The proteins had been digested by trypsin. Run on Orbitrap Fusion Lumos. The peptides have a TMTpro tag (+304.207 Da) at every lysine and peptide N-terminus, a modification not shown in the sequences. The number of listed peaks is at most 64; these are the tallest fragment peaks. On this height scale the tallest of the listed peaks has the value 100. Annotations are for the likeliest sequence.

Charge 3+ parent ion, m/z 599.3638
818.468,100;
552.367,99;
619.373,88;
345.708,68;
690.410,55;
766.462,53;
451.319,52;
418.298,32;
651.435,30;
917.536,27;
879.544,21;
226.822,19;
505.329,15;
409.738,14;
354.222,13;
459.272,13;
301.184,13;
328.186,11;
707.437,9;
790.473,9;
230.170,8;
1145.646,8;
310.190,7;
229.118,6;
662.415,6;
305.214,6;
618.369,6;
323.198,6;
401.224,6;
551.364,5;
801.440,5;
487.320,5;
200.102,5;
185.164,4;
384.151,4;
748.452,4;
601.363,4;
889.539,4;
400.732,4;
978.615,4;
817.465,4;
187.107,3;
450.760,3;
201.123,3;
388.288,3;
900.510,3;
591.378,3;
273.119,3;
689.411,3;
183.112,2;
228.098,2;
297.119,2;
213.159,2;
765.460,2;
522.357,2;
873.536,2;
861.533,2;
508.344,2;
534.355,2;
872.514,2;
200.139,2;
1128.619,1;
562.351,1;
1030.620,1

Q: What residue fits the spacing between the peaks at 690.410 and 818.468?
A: The distance between the peaks is 128.058, which fits the residue mass of glutamine (Q), 128.059.

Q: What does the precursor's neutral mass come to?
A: (m/z − 1.00728) × 3 = 1795.070 Da.

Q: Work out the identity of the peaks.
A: {"451.32": "y1 +K", "552.37": "y2 +T", "651.44": "y3 +V", "766.46": "y4 +D", "879.54": "y5 +I", "978.62": "y6 +V", "418.30": "b1 +L", "505.33": "b2 +S", "619.37": "b3 +N", "690.41": "b4 +A", "818.47": "b5 +Q", "917.54": "b6 +V", "1030.62": "b7 +I", "1145.65": "b8 +D", "534.36": "y2-H2O", "748.45": "y4-H2O", "861.53": "y5-H2O", "487.32": "b2-H2O", "601.36": "b3-H2O", "801.44": "b5-NH3", "900.51": "b6-NH3", "1128.62": "b8-NH3", "591.38": "a3", "662.42": "a4", "790.47": "a5", "889.54": "a6", "183.11": "int. VT-H2O", "185.16": "int. VI-CO", "200.10": "int. AQ", "201.12": "int. VT", "213.16": "int. VI", "229.12": "int. ID", "273.12": "int. SNA", "328.19": "int. VID", "305.21": "cleaved tag"}

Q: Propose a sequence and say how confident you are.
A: LSNAQVIDVTK (prob. 0.99)